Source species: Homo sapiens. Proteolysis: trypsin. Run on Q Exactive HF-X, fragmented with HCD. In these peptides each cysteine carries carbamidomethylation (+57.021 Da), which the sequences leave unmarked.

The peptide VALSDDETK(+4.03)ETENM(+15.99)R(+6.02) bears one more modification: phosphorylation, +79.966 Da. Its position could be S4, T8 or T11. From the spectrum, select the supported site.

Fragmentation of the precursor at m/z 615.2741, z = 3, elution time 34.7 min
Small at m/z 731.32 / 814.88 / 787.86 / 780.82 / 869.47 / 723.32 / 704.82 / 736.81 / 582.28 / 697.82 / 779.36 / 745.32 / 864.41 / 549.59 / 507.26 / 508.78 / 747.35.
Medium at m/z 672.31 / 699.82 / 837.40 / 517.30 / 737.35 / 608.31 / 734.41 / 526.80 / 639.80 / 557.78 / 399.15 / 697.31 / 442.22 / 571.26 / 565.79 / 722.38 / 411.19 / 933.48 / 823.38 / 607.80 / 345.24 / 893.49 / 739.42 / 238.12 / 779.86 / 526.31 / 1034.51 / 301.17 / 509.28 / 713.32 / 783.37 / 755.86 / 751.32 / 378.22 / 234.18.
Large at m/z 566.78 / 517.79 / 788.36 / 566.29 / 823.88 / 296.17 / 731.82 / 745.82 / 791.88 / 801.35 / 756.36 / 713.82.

When tested against y10++ at 639.80, y11++ at 697.31 and y8 at 1034.51, the placement at S4 holds and the placement at T8 does not. It is S4, and not T11, that fits y10++ at 639.80, y5 at 672.31 and y6 at 801.35. The peptide is VALS(+79.97)DDETK(+4.03)ETENM(+15.99)R(+6.02); the site is S4.

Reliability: almost certain, 99%
Peak annotations:
m/z 788.36: y13-H3PO4++
m/z 823.88: y14-H3PO4++
m/z 731.82: y12-H3PO4++
m/z 801.35: y6
m/z 672.31: y5
m/z 737.35: y6-CH4SO
m/z 608.31: y5-CH4SO
m/z 639.80: y10++
m/z 697.31: y11++
m/z 442.22: y3
m/z 571.26: y4
m/z 933.48: y7
m/z 607.80: y10-CH4SO++
m/z 1034.51: y8
m/z 378.22: y3-CH4SO
m/z 780.82: y12++
m/z 869.47: y7-CH4SO
m/z 582.28: y9++
m/z 507.26: y4-CH4SO